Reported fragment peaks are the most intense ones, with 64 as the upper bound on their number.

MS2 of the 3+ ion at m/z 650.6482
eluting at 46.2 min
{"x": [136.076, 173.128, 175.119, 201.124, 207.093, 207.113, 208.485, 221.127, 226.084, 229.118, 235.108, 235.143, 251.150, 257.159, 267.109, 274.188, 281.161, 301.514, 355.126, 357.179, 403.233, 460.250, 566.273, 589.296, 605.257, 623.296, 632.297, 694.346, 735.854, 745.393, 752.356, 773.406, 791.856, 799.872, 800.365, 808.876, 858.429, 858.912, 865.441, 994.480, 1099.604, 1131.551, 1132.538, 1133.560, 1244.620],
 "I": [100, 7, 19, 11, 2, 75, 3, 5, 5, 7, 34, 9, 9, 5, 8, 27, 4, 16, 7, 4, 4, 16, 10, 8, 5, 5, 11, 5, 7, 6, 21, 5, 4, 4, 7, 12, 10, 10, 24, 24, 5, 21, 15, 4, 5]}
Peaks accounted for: 136.076 -> imm Y, 175.119 -> y1, 201.124 -> int(VE-28), 207.113 -> a2, 229.118 -> int(VE), 235.108 -> b2, 251.150 -> int(LH), 257.159 -> y2-17, 267.109 -> int(HE), 274.188 -> y2, 357.179 -> int(VEQ), 403.233 -> y3, 460.250 -> y4, 566.273 -> y9^2, 589.296 -> y5, 735.854 -> y12-17^2, 752.356 -> y6, 799.872 -> y13-18^2, 800.365 -> y13-17^2, 808.876 -> y13^2, 858.429 -> y14^2, 865.441 -> y7, 994.480 -> y8, 1131.551 -> y9, 1244.620 -> y10
Best candidate: AYVEQDLHELYEGEVR (confidence 99%)
Modified residues: none
Formula: C86H128N22O30
Error: +3.1 ppm
Bond coverage: 12 of 15
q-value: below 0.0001
Protein match: Methionine synthase (metH, A0ABY6I2M6)
Precursor neutral mass: 1948.923 Da
Order not fixed by the main ion series: A1-Y2, E4-D6

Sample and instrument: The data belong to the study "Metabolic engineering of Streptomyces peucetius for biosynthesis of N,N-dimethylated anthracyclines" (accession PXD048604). Taxonomy: Streptomyces peucetius subsp. caesius. Enzyme used for proteolysis: trypsin. Note that the data were acquired on Q Exactive HF with HCD fragmentation.